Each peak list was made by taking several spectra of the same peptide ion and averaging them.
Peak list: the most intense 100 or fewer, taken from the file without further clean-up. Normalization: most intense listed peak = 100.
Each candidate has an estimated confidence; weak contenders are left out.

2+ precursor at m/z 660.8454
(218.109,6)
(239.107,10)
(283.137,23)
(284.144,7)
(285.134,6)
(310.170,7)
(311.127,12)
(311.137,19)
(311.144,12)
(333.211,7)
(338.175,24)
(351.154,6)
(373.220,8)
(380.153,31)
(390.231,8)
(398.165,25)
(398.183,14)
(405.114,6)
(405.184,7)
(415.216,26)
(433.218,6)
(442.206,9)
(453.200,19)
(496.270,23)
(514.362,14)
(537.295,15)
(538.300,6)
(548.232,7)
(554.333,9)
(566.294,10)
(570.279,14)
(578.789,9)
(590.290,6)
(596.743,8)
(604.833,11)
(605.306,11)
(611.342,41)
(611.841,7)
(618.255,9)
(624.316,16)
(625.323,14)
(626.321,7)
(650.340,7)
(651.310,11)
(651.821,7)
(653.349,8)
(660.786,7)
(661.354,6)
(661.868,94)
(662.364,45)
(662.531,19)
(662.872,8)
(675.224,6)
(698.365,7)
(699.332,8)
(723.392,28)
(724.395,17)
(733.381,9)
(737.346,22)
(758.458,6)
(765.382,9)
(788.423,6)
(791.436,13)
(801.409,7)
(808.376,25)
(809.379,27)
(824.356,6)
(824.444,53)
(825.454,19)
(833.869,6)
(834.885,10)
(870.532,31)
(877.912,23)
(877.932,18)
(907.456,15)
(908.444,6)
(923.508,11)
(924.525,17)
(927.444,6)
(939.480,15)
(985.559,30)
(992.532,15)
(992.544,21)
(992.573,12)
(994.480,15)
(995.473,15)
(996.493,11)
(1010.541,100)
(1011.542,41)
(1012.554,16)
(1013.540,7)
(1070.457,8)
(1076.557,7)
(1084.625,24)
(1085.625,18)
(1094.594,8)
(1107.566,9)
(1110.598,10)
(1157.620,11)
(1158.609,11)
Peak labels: 333.211 [y3] | 390.231 [y4] | 537.295 [y5] | 624.316 [y6] | 723.392 [y7] | 824.444 [y8] | 923.508 [y9] | 1010.541 [y10] | 1157.620 [y11] | 311.137 [b2] | 398.165 [b3] | 992.544 [y10-H2O] | 380.153 [b3-H2O] | 283.137 [a2] | 651.821 [precursor-H2O++] | 284.144 [a2 isotope] | 538.300 [y5 isotope] | 724.395 [y7 isotope] | 825.454 [y8 isotope] | 1011.542 [y10 isotope] | 1012.554 [y10 2nd isotope] | 1013.540 [y10 3rd isotope] | 1158.609 [y11 isotope]
Leading candidate: YFSVTVSFGSVK
Probability: 0.99
PTMs: none | Matched intensity: 32% | Order not shown by the fragments: S10-K12

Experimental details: The sample analysed here came from Zea mays. The experiment used CID for fragmentation.